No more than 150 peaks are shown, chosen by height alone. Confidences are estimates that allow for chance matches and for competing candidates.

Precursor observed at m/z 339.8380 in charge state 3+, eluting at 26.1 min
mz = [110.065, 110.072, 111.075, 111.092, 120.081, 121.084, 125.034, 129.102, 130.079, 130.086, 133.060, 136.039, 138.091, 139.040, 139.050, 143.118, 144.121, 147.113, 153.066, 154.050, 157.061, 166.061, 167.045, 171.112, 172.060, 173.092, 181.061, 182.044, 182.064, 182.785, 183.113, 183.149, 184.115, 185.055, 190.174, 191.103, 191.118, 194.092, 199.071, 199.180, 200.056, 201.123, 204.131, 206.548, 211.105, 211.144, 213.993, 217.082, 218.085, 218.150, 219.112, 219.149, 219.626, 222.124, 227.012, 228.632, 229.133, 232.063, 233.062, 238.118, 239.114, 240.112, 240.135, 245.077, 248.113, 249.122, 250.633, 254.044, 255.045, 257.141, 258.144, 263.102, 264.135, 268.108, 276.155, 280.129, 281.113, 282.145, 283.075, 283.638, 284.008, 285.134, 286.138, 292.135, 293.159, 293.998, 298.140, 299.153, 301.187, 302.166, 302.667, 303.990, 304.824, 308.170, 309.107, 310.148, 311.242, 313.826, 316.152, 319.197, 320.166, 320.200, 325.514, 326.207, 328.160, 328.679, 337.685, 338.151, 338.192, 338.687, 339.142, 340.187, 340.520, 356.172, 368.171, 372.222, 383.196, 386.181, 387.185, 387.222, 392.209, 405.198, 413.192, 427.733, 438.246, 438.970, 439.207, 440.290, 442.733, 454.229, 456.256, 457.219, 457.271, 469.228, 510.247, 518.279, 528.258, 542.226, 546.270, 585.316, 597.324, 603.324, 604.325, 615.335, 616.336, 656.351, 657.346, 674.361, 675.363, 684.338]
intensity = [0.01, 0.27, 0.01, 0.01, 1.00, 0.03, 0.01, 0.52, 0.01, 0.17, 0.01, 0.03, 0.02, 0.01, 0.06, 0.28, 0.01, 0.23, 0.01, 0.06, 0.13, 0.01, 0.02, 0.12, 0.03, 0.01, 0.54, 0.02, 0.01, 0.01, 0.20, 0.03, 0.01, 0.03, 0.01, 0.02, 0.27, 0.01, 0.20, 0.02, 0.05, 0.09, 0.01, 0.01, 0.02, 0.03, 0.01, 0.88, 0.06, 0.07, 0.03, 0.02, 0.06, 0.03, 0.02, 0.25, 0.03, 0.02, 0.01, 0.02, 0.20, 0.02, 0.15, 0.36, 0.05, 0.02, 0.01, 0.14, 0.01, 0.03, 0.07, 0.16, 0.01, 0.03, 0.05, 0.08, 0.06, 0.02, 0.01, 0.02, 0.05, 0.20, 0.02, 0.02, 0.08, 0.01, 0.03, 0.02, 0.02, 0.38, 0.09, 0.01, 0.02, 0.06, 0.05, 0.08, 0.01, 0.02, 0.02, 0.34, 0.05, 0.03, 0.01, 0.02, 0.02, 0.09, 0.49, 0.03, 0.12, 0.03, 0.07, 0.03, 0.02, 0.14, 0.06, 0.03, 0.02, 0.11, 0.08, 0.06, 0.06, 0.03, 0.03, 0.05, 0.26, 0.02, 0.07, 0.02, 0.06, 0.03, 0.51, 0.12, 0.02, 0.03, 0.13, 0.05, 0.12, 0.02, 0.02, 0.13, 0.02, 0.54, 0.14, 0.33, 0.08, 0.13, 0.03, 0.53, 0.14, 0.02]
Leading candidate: DEVAFHTAK
Estimated confidence: 0.99
Formula: C45H68N12O15
Error: -0.5 ppm
Intensity explained: 67%
Cleavages seen: 7 of 8
Measured neutral mass: 1016.492 Da
Residues the ladder does not order: D1-E2
Fragment annotation: 110.072 H immonium; 111.075 H immonium iso1; 120.081 F immonium; 121.084 F immonium iso1; 129.102 y1-H2O; 130.086 y1-NH3; 143.118 int. VA-CO; 144.121 int. VA-CO iso1; 147.113 y1; 171.112 int. VA; 173.092 int. TA; 191.118 int. AF-CO; 201.123 y2-NH3; 217.082 a2; 218.085 a2 iso1; 218.150 y2; 219.112 int. AF; 219.626 y4-H2O++; 228.632 y4++; 229.133 y4++ iso1; 239.114 int. HT; 245.077 b2; 257.141 int. FH-CO; 285.134 int. FH; 286.138 int. FH iso1; 293.159 y5-H2O++; 301.187 y3-H2O; 302.166 y5++; 302.667 y5++ iso1; 310.148 int. HTA; 316.152 a3; 319.197 y3; 320.200 y3 iso1; 328.679 y6-H2O++; 337.685 y6++; 356.172 int. AFH; 368.171 int. FHT-H2O; 386.181 int. FHT; 387.222 y7++; 438.246 y4-H2O; 442.733 y8-H2O++; 456.256 y4; 457.219 int. AFHT; 585.316 y5-H2O; 603.324 y5; 604.325 y5 iso1; 656.351 y6-H2O; 674.361 y6; 675.363 y6 iso1

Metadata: Taxon: Homo sapiens. Digestion enzyme: trypsin. Dissociation method: HCD.